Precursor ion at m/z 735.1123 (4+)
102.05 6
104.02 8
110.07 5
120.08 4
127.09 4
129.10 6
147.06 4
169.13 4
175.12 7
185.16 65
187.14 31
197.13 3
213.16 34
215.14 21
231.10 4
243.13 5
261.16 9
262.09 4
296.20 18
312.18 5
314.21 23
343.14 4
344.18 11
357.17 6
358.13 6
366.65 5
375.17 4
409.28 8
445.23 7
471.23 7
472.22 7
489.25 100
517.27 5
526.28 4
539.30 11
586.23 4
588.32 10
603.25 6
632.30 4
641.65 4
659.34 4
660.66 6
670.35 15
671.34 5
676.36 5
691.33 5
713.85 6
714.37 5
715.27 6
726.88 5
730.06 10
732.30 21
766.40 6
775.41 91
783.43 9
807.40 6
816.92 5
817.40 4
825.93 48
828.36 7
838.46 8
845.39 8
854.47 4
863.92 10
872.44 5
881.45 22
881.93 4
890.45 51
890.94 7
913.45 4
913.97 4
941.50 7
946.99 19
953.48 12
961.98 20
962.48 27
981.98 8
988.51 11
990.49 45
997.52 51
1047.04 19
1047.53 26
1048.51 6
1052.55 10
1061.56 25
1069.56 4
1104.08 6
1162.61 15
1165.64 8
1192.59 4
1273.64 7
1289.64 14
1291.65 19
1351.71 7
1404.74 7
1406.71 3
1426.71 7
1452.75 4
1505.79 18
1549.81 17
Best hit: C[+71.0371]SLNNELIGPVNWHGYQSALMNLHR (confidence 0.70) / none of these (confidence 0.30)
Fragment annotation:
- 175.12: y1
- 312.18: y2
- 539.30: y4
- 670.35: y5
- 783.43: y6
- 854.47: y7
- 941.50: y8
- 1069.56: y9
- 1289.64: y11
- 1426.71: y12
- 713.85: y12++
- 863.92: y14++
- 913.45: y15++
- 961.98: y16++
- 641.65: y16+++
- 990.49: y17++
- 660.66: y17+++
- 1047.04: y18++
- 262.09: b2
- 375.17: b3
- 603.25: b5
- 732.30: b6
- 845.39: b7
- 766.40: y6-NH3
- 526.28: y9-H2O++
- 981.98: y17-NH3++
- 1273.64: y22-NH3++
- 586.23: b5-NH3
- 715.27: b6-NH3
- 828.36: b7-NH3
- 147.06: a1
- 358.13: int NNE
- 691.33: int PVNWHG
- 102.05: E immonium
- 110.07: H immonium
- 962.48: y16++ isotope
- 1047.53: y18++ isotope

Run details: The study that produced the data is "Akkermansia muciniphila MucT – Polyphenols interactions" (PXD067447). The sample under study is from Akkermansia muciniphila ATCC BAA-835. Enzymatic digestion was performed using trypsin. Spectra were acquired by HCD fragmentation; the instrument was Orbitrap Exploris 480.